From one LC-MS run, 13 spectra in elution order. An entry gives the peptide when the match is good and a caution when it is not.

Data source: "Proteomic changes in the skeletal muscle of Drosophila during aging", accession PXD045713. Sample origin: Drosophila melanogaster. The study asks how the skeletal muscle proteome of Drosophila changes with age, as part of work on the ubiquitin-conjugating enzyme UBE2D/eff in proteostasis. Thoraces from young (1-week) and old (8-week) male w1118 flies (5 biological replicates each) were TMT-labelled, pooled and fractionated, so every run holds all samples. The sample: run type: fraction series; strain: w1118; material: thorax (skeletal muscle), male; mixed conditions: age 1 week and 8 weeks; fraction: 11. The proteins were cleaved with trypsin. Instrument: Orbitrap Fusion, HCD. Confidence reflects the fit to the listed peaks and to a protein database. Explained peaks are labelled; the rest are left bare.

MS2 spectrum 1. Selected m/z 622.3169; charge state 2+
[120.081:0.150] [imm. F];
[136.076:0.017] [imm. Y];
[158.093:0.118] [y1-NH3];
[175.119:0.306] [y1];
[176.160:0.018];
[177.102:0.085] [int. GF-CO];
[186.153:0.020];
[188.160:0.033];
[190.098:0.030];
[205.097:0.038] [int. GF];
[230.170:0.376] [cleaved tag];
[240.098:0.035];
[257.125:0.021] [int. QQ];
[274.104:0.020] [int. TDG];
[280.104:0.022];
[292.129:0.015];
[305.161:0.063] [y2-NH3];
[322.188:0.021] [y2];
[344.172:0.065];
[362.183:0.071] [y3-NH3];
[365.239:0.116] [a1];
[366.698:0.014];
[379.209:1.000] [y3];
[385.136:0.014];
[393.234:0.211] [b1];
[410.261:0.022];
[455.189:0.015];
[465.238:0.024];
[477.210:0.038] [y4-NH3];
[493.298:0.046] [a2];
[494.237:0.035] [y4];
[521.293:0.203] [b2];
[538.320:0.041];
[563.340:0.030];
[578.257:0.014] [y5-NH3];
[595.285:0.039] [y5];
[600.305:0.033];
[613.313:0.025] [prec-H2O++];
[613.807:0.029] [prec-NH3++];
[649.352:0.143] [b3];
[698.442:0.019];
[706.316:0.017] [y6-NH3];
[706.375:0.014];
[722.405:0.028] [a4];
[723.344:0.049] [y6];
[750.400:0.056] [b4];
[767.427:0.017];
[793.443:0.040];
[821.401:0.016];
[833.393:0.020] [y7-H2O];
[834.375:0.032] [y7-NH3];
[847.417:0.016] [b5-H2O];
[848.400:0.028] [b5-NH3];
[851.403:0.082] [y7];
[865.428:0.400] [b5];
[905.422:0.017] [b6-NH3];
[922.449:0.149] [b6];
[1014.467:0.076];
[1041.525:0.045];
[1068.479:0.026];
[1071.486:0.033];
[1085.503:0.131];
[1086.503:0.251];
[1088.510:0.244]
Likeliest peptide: (+229.16)-YQQTDGFR
Estimated confidence: near certain, 99%
Alternatives: -

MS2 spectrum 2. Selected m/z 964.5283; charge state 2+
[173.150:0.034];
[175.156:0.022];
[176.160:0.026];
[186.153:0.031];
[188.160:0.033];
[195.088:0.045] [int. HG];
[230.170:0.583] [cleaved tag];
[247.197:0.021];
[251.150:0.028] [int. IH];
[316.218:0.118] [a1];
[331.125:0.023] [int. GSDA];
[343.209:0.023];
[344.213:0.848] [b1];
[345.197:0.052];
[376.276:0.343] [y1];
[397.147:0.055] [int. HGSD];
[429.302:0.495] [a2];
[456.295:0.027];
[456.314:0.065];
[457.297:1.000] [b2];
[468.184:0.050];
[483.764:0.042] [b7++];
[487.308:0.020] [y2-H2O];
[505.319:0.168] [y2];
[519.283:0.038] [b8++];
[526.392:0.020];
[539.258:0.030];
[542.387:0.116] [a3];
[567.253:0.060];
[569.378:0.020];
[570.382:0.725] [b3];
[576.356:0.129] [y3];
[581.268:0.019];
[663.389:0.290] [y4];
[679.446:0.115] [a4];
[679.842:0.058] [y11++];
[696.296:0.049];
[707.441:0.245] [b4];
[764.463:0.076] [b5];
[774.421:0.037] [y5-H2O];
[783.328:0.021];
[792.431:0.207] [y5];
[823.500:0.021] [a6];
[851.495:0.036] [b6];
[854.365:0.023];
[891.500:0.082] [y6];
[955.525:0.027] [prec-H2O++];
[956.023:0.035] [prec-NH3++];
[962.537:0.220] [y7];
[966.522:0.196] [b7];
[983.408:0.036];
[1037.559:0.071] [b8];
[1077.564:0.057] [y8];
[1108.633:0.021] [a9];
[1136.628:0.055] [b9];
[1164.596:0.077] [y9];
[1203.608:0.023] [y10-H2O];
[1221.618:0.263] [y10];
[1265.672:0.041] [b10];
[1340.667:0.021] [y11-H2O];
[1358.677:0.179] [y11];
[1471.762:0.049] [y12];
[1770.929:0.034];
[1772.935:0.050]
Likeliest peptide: (+229.16)-NIIHGSDAVESAEK(+229.16)
Estimated confidence: near certain, 99%
Alternatives: -

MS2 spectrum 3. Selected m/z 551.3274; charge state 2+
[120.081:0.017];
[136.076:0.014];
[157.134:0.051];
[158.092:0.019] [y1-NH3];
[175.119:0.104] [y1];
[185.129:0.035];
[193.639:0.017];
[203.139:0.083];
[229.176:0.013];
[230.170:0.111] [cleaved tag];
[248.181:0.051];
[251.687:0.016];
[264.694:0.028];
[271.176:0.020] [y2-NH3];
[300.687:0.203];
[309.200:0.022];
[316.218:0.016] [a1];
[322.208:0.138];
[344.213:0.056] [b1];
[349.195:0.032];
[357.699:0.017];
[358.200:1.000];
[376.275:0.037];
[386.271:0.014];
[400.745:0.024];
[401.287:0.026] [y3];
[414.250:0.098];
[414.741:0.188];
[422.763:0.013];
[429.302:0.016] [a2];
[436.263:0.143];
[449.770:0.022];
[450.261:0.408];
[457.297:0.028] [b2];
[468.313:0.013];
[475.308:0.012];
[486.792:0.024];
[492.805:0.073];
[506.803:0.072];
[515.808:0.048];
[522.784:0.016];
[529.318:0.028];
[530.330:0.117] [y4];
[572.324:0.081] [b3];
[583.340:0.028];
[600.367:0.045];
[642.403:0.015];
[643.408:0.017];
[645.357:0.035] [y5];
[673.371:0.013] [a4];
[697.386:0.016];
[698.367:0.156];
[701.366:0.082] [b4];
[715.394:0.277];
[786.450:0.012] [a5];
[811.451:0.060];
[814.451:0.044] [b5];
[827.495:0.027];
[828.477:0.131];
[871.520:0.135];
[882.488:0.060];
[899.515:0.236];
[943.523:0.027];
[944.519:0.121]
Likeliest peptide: (+229.16)-NLDELIR
Estimated confidence: long shot, 30%
Alternatives: (+229.16)-NIDELLR, long shot, 30%; (+229.16)-NIDEIIR, long shot, 30%

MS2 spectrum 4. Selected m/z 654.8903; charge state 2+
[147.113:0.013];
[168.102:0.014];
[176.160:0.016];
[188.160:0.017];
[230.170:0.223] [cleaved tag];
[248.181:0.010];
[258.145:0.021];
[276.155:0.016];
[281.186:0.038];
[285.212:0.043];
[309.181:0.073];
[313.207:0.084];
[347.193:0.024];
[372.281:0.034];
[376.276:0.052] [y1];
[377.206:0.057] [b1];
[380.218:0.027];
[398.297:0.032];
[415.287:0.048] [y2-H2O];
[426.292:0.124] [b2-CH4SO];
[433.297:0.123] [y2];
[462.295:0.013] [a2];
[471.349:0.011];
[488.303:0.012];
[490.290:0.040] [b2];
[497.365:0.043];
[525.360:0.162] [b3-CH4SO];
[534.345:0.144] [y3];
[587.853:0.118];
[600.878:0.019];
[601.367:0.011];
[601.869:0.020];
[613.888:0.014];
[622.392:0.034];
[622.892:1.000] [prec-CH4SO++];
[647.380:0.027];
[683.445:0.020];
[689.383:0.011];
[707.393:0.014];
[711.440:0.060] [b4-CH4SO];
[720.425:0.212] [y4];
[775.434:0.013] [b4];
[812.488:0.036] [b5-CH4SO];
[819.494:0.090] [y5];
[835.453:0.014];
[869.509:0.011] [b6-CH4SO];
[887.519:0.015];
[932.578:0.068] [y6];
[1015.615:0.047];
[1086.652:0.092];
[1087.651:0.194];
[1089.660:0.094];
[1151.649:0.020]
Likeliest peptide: (+229.16)-M(+15.99)LVWTGK(+229.16)
Estimated confidence: near certain, 99%
Alternatives: -

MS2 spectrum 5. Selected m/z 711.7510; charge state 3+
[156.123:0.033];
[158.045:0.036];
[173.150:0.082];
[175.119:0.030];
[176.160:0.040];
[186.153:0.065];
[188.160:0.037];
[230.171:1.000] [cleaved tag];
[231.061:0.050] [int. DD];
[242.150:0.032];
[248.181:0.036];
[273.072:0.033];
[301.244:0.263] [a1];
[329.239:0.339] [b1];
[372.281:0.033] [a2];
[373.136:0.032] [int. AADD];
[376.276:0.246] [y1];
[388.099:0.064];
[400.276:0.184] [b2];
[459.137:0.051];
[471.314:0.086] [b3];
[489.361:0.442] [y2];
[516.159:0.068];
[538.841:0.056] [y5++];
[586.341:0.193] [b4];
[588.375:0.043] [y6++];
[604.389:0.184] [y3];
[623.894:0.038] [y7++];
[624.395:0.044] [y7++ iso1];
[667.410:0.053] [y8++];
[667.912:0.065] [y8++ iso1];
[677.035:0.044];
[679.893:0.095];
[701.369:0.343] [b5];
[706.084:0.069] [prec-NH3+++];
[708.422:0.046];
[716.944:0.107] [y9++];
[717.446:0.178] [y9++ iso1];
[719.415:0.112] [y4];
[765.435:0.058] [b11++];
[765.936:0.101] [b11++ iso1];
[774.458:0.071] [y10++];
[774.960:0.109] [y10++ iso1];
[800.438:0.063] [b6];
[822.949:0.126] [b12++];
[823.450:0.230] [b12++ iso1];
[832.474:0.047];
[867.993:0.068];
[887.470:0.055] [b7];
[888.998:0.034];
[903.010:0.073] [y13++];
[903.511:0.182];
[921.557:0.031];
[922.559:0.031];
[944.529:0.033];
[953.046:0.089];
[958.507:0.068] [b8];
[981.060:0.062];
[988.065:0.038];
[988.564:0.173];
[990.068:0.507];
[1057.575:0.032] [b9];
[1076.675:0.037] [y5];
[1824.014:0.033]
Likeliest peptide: (+229.16)-VAADDVSAVK(+229.16)DDLK(+229.16)
Estimated confidence: near certain, 99%
Alternatives: -

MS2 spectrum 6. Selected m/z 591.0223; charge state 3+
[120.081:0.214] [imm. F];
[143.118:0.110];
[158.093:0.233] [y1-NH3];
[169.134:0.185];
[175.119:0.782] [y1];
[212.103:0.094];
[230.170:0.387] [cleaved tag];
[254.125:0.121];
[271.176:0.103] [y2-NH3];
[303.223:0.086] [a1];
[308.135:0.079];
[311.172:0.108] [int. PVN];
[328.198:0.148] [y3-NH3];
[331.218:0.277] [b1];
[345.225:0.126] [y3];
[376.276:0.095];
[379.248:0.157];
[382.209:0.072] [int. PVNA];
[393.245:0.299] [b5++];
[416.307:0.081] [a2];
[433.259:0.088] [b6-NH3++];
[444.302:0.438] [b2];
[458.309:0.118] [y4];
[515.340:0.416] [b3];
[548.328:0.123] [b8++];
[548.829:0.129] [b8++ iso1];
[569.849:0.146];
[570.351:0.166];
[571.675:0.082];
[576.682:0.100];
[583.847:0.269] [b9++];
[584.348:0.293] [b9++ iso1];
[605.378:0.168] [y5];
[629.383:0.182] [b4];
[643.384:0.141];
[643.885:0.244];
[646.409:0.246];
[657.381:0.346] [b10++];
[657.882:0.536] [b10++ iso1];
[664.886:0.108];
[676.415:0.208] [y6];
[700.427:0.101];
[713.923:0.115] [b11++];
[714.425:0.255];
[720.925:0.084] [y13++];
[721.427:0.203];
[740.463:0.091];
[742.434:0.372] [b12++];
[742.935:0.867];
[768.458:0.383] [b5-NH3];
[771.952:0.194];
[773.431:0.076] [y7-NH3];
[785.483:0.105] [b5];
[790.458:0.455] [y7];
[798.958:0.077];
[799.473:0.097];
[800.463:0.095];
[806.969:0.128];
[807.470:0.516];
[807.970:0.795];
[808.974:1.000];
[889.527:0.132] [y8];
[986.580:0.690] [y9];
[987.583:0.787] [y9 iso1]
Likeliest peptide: (+229.16)-TIANRPVNAFLGIR
Estimated confidence: near certain, 99%
Alternatives: -

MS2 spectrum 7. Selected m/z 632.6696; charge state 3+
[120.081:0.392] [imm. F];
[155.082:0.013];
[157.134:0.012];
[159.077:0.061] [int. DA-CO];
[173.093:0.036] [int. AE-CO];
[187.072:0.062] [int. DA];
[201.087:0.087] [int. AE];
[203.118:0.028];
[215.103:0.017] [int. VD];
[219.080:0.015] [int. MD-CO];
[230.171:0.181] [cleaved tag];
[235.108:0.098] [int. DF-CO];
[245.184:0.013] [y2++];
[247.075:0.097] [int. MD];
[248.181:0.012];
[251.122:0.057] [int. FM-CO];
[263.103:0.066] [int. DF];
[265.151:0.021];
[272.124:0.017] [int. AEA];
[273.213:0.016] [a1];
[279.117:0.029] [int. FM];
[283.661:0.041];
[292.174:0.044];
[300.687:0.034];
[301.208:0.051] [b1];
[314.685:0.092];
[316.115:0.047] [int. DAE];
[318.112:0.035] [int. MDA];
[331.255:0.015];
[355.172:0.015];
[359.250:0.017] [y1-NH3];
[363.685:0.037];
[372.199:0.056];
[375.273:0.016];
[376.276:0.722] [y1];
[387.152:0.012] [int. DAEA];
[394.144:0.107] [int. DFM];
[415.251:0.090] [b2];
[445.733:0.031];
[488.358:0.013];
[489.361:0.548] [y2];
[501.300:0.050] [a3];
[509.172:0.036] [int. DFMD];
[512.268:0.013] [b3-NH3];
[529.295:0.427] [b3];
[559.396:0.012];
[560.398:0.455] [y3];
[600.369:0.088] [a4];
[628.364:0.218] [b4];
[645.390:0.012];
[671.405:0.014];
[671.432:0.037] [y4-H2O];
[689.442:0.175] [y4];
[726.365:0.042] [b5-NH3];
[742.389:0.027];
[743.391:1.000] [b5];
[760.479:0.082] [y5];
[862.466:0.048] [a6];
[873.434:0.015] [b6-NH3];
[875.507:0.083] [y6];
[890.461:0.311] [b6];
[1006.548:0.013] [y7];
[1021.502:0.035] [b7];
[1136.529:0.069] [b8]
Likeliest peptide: (+229.16)-ANNVDFMDAEALK(+229.16)
Estimated confidence: near certain, 99%
Alternatives: -

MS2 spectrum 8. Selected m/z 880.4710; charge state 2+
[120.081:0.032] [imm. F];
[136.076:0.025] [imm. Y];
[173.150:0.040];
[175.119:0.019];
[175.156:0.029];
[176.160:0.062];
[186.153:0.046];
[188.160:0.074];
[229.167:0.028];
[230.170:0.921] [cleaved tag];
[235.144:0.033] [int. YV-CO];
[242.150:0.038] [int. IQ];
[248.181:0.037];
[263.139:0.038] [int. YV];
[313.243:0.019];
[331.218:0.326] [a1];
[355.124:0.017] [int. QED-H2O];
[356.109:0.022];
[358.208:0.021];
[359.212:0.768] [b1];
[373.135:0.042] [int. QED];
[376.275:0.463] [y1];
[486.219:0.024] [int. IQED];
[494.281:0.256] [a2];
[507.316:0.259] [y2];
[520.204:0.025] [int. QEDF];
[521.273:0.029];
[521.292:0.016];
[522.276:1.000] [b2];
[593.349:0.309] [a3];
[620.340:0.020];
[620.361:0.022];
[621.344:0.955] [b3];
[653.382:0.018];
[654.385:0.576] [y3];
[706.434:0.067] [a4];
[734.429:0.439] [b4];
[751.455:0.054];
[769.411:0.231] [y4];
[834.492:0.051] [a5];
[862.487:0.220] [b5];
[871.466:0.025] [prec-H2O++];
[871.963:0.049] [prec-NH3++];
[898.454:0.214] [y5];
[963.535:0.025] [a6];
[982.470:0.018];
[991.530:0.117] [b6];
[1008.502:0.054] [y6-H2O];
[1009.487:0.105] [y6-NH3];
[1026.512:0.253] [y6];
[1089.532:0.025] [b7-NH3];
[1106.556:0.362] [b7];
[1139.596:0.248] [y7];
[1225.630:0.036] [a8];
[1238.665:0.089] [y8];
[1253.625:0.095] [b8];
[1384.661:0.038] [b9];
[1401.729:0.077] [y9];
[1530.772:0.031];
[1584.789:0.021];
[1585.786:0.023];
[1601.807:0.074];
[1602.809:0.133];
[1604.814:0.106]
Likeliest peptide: (+229.16)-EYVIQEDFMK(+229.16)
Estimated confidence: near certain, 99%
Alternatives: -

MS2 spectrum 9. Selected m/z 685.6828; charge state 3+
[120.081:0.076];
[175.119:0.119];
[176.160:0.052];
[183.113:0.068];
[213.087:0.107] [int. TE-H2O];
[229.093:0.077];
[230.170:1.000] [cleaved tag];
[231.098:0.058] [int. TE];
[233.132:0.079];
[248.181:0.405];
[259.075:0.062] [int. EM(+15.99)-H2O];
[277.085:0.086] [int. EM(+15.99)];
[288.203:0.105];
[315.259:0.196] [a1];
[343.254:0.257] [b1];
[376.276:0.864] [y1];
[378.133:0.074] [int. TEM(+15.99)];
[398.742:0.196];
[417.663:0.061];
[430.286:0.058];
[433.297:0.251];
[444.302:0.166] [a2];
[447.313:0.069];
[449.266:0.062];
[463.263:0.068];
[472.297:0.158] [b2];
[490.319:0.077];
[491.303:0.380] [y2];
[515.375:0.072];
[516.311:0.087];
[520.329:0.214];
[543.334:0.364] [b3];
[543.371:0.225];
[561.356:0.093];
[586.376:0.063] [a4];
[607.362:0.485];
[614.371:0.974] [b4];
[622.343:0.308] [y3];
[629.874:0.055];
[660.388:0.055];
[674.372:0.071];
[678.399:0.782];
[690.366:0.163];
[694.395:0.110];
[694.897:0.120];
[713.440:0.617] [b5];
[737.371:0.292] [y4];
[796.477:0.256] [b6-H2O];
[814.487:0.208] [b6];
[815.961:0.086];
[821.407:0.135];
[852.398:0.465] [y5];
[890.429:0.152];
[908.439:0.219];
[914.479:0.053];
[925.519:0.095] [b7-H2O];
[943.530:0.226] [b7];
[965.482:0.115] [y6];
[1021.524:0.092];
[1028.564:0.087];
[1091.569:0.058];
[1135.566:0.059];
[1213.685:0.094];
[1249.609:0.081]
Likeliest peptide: (+229.16)-IEAAVTEM(+15.99)IDDMDK(+229.16)
Estimated confidence: near certain, 99%
Alternatives: -

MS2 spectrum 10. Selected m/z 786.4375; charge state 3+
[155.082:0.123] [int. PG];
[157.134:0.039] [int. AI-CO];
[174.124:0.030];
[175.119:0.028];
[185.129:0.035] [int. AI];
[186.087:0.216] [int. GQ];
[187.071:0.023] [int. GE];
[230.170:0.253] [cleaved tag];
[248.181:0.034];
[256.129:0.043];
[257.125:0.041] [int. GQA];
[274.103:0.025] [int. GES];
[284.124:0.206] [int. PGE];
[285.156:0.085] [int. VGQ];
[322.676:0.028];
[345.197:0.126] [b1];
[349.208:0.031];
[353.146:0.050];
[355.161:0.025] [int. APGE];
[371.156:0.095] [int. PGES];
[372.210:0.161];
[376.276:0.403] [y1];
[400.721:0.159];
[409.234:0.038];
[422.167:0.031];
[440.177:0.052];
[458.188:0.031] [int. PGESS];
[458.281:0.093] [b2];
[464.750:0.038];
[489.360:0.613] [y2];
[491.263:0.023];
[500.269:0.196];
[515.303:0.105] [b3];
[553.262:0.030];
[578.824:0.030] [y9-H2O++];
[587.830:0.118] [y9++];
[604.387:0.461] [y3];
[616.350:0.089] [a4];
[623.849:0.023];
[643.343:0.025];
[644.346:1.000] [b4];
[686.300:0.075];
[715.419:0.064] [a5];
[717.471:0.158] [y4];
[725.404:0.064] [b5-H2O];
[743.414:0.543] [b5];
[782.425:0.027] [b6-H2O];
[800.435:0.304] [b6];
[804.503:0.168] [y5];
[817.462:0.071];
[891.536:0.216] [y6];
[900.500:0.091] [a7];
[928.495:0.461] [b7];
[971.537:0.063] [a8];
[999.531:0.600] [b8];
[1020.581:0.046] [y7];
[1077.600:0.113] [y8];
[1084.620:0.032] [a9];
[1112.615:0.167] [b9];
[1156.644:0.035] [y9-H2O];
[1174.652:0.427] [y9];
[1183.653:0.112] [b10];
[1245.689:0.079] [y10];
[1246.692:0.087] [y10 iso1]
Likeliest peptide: (+229.16)-DLGEVGQAIAPGESSIDLK(+229.16)
Estimated confidence: near certain, 99%
Alternatives: -

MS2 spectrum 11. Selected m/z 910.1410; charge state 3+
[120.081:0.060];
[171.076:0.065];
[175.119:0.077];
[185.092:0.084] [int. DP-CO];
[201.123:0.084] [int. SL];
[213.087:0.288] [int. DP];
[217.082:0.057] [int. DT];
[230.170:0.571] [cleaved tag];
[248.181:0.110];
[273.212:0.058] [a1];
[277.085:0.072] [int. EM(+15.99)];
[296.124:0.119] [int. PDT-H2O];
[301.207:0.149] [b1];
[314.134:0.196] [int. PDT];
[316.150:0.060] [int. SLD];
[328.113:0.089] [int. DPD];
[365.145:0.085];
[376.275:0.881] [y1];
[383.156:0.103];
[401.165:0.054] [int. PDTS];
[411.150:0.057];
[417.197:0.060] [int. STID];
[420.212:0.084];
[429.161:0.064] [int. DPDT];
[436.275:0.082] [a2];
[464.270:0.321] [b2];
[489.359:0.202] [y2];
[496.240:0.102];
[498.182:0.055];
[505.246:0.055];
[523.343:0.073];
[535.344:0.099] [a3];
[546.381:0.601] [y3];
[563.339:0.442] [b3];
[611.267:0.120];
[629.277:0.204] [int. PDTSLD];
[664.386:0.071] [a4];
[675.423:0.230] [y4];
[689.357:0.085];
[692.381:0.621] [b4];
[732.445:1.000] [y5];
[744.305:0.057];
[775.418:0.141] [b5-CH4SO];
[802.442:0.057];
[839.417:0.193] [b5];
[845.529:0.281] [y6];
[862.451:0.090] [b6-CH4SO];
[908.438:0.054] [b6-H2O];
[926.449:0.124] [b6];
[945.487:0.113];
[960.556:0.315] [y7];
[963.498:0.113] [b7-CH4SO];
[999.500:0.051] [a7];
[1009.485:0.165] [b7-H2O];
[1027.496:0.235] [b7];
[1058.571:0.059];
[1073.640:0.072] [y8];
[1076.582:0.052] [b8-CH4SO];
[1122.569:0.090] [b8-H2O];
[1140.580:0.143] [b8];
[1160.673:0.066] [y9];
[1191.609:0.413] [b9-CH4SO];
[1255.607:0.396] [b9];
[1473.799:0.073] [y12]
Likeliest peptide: (+229.16)-AYVEM(+15.99)STIDPDTSLDIGEGIK(+229.16)
Estimated confidence: near certain, 99%
Alternatives: -

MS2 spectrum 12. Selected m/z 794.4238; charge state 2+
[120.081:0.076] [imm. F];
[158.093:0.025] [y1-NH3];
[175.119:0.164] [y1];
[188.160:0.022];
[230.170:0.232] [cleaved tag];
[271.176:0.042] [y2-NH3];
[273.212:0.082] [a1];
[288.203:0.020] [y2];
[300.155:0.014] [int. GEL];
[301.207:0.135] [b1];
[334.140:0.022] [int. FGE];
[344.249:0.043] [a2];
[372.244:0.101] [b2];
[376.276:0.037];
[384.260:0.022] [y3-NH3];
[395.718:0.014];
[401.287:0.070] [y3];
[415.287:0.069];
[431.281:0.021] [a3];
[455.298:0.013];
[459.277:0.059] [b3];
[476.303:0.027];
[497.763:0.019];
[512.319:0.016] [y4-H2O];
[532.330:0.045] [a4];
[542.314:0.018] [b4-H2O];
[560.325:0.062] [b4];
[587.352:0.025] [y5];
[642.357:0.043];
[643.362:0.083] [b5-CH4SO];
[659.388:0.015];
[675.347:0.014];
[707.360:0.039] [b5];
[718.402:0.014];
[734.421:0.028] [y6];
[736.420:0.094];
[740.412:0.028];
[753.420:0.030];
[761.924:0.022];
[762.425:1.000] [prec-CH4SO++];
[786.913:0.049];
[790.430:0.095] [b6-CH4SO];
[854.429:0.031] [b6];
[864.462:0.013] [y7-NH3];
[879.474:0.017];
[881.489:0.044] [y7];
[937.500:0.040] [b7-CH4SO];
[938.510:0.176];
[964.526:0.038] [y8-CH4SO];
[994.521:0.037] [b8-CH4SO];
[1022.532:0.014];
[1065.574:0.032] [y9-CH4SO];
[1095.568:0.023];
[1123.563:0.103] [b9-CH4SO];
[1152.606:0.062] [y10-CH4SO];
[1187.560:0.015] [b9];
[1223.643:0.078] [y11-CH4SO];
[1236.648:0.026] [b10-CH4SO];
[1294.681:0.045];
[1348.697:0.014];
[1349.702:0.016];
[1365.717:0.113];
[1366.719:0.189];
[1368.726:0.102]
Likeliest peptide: (+229.16)-AASTM(+15.99)FFGELLR
Estimated confidence: near certain, 99%
Alternatives: -

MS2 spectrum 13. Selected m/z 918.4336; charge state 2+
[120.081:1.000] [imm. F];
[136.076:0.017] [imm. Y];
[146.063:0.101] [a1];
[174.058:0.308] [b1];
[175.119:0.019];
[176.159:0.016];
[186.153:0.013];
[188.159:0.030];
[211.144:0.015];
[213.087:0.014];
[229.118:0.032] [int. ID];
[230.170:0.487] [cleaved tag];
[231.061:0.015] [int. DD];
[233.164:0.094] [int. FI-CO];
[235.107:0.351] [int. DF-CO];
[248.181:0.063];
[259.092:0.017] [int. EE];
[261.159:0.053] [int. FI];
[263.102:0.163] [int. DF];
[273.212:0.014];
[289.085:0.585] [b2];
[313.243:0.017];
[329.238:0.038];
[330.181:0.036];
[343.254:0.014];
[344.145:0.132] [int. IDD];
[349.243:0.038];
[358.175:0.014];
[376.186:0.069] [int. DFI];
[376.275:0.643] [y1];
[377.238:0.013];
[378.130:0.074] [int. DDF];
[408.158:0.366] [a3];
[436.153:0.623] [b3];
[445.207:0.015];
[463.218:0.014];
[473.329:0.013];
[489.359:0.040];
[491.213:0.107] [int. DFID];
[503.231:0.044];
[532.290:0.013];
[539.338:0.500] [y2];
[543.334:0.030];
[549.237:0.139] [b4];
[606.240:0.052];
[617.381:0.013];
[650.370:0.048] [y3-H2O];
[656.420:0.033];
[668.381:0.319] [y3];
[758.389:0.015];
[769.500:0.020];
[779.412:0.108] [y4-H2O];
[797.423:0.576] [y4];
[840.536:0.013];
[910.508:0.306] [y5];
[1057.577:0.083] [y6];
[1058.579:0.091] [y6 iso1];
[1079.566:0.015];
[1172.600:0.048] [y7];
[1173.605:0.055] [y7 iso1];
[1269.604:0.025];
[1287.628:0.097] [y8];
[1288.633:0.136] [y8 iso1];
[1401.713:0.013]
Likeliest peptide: (+42.01)-MDFIDDFIEEYK(+229.16)
Estimated confidence: near certain, 99%
Alternatives: -